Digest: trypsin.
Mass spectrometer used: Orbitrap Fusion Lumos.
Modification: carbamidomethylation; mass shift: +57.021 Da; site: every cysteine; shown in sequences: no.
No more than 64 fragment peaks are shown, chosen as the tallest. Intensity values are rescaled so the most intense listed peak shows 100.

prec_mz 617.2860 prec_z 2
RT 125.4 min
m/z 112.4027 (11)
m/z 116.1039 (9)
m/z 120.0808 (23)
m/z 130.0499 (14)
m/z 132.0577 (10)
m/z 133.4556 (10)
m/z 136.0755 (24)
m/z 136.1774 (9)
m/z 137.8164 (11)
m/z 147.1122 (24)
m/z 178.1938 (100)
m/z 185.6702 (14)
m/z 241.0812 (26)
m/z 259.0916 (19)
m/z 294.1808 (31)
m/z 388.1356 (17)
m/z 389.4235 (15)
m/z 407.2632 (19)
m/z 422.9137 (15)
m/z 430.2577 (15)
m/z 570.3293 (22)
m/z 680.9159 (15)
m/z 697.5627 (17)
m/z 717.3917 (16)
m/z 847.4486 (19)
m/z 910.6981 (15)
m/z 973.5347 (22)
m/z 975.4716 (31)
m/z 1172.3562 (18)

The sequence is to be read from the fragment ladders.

Precursor m/z 617.2860, charge 2+, neutral mass 1232.557 Da.

y series | from C-terminus | start H2O + H+ (19.018):
y1 147.1122: +128.0944 = K
y2 294.1808: +147.0686 = F
y3 407.2632: +113.0824 = L/I
y4 570.3293: +163.0661 = Y
y5 717.3917: +147.0624 = F
y7 975.4716: +258.0799 = perhaps E + E
Whole peptide (MH+) minus the last y ion: 258.09 = perhaps E + E

b ladder as read from the N-terminus, with a proton (1.007) as the base:
b1 130.0499: +129.0426 = perhaps E
b2 259.0916: +129.0417 = E
b3 388.1356: +129.0440 = E

Given the precursor mass, the b ion at 388.1356 and the y ion at 717.3917 break bonds that are 129.04 apart: E

Result: <129.0426>EEEFYLFK, incomplete where a mass is shown. L stands for leucine or isoleucine, which have the same mass.

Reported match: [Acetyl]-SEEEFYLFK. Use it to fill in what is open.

The gap of 129.0426 is [Acetyl]-S, calculated 129.043.
Its calculated mass is 1232.560 Da, and the precursor gives 1232.557.

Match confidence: 99%
Interpreted peaks: {"y1": 147.11, "y2": 294.18, "y3": 407.26, "y4": 570.33, "y5": 717.39, "y7": 975.47, "b1": 130.05, "b2": 259.09, "b3": 388.14, "b2-H2O": 241.08, "F immonium": 120.08, "Y immonium": 136.08}